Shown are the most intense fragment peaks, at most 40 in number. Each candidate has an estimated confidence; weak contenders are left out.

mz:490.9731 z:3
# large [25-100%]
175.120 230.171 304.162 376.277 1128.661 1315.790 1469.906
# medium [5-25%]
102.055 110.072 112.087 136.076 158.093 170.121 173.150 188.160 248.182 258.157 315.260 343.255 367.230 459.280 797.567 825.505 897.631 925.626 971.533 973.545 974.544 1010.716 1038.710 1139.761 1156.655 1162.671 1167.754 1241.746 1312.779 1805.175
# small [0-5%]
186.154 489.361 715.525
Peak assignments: 175.120: y1 | 304.162: y2 | 1128.661: y7 | 343.255: b1 | 797.567: b3 | 925.626: b4 | 1038.710: b5 | 1167.754: b6 | 158.093: y1-NH3 | 315.260: a1 | 897.631: a4 | 1010.716: a5 | 1139.761: a6 | 825.505: internal PK(tmt)QIE | 102.055: immonium E | 112.087: immonium R-NH3 | 230.171: whole tag
Rank 1: (tmt)-LPK(tmt)QIEER (confidence 99%)
Mods: a TMT 6/10/11-plex tag on the N-terminus and a TMT 6/10/11-plex tag on K3
Mass error: +0.2 ppm
Cleavages seen: 6 of 7
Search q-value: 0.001
From protein: Tetratricopeptide repeat protein 1 (TTC1, Q99614)
Organism: Homo sapiens
Residues whose order the peaks leave open: P2-K3

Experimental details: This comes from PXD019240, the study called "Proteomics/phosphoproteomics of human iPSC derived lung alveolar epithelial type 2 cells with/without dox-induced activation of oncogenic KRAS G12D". Sample species: Homo sapiens. Conditions of this sample: strain: iPSC line with NKX2-1 GFP and SFTPC tdTomato reporters; material: iPSC-derived alveolar epithelial type 2 cells; genotype: doxycycline-inducible KRAS G12D in AAVS1; extract: whole proteome; tmt mix: doxycycline vs vehicle. Proteins were cut into peptides with trypsin. Instrument of acquisition: Q Exactive HF-X. The peak lists were processed by MaxQuant, which moves fragments of known charge to their 1+ m/z.